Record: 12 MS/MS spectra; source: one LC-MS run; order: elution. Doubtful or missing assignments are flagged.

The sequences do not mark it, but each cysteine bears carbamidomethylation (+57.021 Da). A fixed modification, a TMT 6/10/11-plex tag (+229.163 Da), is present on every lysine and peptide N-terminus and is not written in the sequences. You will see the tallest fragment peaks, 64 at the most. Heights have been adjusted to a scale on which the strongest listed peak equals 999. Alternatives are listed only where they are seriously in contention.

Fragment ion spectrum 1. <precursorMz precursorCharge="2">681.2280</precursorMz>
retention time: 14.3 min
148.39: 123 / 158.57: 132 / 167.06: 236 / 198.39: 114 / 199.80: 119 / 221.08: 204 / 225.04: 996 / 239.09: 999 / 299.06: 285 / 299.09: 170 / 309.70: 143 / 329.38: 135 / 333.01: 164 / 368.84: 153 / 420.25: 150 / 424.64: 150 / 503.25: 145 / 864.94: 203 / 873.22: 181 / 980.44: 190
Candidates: no reliable match
Neutral mass: 1360.441 Da

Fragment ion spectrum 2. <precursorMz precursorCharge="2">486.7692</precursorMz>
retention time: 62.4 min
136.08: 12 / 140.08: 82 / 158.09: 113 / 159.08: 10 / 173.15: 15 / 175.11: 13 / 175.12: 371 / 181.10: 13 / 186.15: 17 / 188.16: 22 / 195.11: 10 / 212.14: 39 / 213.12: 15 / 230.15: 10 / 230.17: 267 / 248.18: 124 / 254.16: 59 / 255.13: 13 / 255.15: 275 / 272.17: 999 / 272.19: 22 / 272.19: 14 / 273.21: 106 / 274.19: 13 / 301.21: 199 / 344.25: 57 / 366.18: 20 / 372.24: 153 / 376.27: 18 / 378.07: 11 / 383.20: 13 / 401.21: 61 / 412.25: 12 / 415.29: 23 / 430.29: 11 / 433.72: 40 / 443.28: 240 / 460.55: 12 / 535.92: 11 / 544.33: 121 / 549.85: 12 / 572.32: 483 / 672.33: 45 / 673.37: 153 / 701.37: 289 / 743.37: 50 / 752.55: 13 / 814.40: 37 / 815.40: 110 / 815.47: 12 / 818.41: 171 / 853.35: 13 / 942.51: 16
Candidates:
- AAAEEPR | 80%
Neutral mass: 971.524 Da
Identified fragments: 272.17: y2, 572.32: b4, 175.12: y1, 701.37: b5, 255.15: y2-NH3, 230.17: cleaved tag, 443.28: b3, 301.21: b1, 372.24: b2, 673.37: a5, 544.33: a4, 158.09: y1-NH3, 273.21: a1, 401.21: y3, 254.16: y2-H2O, 344.25: a2, 672.33: y6, 415.29: a3, 383.20: y3-H2O

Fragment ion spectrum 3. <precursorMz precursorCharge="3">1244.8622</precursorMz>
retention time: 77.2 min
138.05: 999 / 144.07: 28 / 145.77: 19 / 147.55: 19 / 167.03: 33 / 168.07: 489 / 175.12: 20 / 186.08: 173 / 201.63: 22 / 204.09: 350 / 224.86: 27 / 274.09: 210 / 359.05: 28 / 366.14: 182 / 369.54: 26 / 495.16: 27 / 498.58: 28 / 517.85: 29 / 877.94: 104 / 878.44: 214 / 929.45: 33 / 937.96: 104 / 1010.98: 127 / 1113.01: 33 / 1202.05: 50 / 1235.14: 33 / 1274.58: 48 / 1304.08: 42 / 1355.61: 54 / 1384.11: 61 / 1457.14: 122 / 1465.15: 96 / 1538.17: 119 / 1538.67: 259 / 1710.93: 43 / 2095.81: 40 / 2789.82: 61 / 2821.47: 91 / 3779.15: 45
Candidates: no confident match
Neutral mass: 3731.565 Da

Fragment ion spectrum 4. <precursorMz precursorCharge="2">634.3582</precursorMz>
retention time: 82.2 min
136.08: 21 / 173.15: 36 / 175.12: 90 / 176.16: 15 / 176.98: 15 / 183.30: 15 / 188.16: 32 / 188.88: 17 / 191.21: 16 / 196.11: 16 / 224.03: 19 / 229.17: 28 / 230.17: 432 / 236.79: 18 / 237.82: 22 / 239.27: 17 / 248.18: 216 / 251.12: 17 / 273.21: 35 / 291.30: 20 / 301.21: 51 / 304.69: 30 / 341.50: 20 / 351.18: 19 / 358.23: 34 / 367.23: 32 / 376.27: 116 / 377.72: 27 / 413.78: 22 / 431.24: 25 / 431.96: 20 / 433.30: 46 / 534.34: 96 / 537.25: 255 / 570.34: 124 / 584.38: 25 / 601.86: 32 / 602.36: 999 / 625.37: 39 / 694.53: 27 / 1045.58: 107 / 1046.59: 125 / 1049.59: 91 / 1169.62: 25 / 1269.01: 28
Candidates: unassigned
Neutral mass: 1266.702 Da

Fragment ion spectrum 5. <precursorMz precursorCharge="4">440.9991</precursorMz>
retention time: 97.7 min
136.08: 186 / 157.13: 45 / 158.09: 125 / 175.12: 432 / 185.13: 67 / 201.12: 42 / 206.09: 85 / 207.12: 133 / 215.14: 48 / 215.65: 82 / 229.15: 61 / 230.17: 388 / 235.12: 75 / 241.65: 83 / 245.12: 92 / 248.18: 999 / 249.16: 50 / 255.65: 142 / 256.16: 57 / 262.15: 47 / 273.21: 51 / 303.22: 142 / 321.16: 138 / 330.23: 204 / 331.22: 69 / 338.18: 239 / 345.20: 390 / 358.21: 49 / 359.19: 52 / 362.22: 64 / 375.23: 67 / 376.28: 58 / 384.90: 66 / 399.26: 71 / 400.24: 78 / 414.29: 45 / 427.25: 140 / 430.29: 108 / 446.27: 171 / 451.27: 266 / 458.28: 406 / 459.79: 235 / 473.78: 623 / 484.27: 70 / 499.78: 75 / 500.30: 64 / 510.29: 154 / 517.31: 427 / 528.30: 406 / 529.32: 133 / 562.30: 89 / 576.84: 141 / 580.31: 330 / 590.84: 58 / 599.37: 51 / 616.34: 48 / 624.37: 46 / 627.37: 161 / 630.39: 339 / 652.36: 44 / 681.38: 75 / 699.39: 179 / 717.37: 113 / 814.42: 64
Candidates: no peptide assigned
Neutral mass: 1759.967 Da

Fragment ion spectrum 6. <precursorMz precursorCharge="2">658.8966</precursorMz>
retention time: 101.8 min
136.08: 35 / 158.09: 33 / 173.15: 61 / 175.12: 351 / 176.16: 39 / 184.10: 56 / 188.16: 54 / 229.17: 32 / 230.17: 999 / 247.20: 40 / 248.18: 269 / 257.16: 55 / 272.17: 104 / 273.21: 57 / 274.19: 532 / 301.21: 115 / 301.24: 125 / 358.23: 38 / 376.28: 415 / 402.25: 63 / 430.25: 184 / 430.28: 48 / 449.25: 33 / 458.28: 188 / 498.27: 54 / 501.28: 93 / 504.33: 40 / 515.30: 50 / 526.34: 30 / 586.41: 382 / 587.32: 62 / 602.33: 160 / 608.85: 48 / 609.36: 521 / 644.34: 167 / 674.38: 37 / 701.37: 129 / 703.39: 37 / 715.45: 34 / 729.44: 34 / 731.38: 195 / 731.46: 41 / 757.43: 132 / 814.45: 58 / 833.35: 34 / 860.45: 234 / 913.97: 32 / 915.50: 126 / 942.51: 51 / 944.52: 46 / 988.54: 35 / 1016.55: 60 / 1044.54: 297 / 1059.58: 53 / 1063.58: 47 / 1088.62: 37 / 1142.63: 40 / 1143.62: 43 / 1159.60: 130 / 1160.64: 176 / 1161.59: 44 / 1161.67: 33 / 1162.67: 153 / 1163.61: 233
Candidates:
- AEATEPLK | 70%
Neutral mass: 1315.779 Da
Identified fragments: 230.17: cleaved tag, 376.28: y1, 586.41: y3, 731.38: b5, 430.25: b2, 602.33: b4, 301.21: b1, 501.28: b3, 402.25: a2, 273.21: a1, 358.23: y4²⁺, 703.39: a5, 715.45: y4

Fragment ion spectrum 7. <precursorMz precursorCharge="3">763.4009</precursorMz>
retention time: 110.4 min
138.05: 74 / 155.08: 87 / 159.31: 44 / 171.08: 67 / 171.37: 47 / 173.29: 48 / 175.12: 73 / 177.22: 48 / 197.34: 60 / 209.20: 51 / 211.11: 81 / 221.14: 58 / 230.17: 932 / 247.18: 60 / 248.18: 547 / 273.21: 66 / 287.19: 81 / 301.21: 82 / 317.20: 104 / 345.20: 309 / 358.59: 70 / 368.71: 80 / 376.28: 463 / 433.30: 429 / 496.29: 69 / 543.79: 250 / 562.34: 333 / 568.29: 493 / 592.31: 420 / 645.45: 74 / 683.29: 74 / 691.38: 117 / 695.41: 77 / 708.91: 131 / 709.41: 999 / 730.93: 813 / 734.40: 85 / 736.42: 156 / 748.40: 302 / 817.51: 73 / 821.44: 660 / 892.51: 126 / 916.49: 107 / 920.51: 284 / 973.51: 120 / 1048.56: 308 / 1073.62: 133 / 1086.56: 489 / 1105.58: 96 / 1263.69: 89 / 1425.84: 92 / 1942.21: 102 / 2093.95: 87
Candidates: no confident match
Neutral mass: 2287.181 Da

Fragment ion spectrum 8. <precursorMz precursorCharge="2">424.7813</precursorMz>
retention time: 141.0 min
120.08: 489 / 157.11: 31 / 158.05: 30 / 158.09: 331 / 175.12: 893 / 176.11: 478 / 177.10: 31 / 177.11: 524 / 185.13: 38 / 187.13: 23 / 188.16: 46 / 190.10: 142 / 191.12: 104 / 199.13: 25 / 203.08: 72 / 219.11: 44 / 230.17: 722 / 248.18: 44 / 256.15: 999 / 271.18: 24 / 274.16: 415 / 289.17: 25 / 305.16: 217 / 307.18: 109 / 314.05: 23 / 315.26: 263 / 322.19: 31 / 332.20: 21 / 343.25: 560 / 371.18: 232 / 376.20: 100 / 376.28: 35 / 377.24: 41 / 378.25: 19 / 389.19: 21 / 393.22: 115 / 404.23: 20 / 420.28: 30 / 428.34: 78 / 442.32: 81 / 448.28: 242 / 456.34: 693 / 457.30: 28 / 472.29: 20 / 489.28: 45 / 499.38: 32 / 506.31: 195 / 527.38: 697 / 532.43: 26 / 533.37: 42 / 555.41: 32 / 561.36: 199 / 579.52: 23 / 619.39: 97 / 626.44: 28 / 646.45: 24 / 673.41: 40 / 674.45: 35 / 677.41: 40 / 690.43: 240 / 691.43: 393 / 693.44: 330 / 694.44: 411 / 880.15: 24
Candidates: no confident match
Neutral mass: 847.548 Da

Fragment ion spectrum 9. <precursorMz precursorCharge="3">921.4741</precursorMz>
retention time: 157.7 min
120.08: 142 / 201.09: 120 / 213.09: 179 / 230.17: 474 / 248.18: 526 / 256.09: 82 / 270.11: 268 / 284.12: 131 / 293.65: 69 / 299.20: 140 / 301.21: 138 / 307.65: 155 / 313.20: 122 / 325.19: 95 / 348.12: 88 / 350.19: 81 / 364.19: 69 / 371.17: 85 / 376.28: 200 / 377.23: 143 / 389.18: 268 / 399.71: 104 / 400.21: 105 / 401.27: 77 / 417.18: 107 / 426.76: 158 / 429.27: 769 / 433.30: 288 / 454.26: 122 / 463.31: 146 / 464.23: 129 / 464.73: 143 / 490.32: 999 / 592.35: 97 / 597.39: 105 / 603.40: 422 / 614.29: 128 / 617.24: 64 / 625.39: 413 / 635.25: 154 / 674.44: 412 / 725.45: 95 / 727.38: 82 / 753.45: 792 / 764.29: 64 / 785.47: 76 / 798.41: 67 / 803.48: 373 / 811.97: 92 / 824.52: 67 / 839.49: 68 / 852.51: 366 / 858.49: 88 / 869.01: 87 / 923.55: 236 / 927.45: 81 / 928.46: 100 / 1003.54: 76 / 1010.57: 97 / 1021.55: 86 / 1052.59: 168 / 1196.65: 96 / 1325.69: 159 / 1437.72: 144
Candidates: unknown
Neutral mass: 2761.400 Da

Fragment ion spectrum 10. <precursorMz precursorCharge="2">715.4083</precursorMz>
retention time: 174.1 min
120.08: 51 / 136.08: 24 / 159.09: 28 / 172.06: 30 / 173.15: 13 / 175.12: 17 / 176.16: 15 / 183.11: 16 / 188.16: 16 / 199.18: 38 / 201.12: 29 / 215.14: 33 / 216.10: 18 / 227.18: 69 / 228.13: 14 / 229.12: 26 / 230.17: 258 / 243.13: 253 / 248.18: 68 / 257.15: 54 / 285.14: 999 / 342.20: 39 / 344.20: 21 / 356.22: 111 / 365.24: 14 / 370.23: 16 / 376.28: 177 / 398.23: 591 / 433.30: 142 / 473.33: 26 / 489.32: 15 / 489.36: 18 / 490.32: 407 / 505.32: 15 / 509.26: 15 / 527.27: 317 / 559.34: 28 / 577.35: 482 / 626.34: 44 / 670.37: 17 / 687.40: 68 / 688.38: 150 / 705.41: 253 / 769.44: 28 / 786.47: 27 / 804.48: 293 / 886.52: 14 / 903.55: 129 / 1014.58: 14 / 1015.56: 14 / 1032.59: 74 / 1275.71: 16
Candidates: no confident match
Neutral mass: 1428.802 Da

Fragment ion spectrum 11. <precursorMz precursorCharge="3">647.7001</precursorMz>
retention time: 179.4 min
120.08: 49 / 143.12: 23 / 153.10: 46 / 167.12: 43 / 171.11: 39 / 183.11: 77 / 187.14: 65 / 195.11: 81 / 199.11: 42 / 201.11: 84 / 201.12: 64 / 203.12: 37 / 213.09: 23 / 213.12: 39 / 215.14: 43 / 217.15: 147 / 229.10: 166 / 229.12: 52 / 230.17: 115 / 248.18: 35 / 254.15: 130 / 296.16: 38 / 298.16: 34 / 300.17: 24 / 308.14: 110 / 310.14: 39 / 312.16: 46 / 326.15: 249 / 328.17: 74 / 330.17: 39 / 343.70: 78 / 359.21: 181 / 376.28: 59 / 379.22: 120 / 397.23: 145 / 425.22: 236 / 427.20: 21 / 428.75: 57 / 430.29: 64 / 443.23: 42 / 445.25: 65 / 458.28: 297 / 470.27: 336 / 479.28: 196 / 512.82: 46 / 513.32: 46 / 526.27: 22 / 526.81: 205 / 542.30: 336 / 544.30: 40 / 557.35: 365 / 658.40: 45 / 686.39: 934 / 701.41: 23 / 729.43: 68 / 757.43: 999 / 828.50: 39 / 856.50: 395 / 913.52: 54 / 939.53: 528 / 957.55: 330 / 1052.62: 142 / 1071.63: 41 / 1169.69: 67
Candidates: not identified
Neutral mass: 1940.078 Da

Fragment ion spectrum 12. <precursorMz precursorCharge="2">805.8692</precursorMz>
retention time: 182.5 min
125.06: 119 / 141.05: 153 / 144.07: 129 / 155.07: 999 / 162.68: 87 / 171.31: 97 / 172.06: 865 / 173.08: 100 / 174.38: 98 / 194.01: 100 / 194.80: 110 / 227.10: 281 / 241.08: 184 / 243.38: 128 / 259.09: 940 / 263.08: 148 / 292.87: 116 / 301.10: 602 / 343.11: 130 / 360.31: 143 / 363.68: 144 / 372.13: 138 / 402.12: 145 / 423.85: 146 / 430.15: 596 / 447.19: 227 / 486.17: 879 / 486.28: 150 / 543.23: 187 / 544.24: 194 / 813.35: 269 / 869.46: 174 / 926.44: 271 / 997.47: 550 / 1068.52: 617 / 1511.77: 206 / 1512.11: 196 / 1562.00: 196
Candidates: no peptide assigned
Neutral mass: 1609.724 Da

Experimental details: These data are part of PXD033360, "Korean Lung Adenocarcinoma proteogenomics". Source organism: Homo sapiens. Experimental condition: material: lung tissue; clinical group: never-smoker lung adenocarcinoma without EGFR or ALK alteration; extract: tryptic peptides, high-pH reversed-phase fraction, global proteome; fraction: 4. The sample was digested using trypsin. Instrument = Q Exactive; fragmentation = HCD.